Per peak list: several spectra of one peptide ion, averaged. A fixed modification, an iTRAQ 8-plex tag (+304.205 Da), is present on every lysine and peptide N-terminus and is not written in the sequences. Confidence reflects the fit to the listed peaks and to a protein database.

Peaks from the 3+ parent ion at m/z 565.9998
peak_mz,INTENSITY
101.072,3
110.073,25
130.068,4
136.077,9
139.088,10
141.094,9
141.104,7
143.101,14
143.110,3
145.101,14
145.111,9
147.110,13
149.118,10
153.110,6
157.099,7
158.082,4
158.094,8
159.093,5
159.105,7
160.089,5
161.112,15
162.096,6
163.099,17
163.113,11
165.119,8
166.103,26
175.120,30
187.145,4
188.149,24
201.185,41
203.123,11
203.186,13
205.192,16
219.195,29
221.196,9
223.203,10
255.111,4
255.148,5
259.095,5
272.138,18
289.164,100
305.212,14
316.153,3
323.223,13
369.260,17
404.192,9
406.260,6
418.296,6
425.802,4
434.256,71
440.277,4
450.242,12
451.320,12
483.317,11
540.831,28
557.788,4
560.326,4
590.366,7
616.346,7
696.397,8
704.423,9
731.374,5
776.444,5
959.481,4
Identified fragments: y1 at 175.120; y2 at 289.164; y3 at 404.192; y5 at 616.346; y6 at 731.374; y8 at 959.481; b1++ at 369.260; b2++ at 425.802; b3++ at 483.317; b4++ at 540.831; b5++ at 590.366; b7++ at 704.423; y1-NH3 at 158.094; y2-NH3 at 272.138; precursor-NH3+++ at 560.326; whole tag at 305.212
Top hit: KLDDVLN[+0.9840]NR (confidence 0.99)
Modifications: deamidation on N7; Molecular formula: C59[13C]14H126N20[15N]2O23; Theoretical neutral mass: 1694.9777 Da; Matched intensity: 33%; Backbone bonds with an ion: 8 of 8; Protein's organism: Escherichia coli

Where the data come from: The sample was prepared from Escherichia coli. Acquired with HCD fragmentation.